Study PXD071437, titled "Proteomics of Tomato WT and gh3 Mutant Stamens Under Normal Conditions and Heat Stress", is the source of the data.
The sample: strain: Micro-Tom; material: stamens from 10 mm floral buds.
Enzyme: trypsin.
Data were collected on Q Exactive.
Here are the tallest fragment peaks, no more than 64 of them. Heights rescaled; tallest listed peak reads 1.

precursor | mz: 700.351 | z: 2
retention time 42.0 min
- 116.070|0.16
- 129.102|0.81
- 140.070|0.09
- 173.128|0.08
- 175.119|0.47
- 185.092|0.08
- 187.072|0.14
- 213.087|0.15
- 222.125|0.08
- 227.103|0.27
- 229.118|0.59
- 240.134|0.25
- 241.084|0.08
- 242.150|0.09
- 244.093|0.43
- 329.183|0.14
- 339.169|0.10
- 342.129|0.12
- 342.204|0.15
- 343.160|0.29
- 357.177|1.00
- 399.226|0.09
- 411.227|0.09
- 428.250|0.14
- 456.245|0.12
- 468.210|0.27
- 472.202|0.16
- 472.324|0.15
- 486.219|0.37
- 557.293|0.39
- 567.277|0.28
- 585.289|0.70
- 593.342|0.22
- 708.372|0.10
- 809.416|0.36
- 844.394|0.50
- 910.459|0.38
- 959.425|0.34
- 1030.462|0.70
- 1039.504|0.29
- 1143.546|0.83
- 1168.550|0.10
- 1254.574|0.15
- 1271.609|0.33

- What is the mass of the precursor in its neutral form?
  By the relation M = (m/z − 1.00728) × 2, M is 1398.687 Da.

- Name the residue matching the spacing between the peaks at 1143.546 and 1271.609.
  Difference 128.063, in line with glutamine (Q) (residue mass 128.059).

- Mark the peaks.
  175.12 (y1) | 844.39 (y7) | 959.43 (y8) | 1030.46 (y9) | 1143.55 (y10) | 1271.61 (y11) | 1254.57 (y11-NH3) | 240.13 (b2-NH3)

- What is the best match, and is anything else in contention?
  KQLADSFYGTNR - secure

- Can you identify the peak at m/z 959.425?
  Peak m/z 959.425 -> y8: the last 8 residues (DSFYGTNR), charge 1+.

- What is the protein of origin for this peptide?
  Plastid lipid associated protein CHRC (ChrC, Q0ZPA3), residues 104 to 115; it is shared, with other genes numbering 1.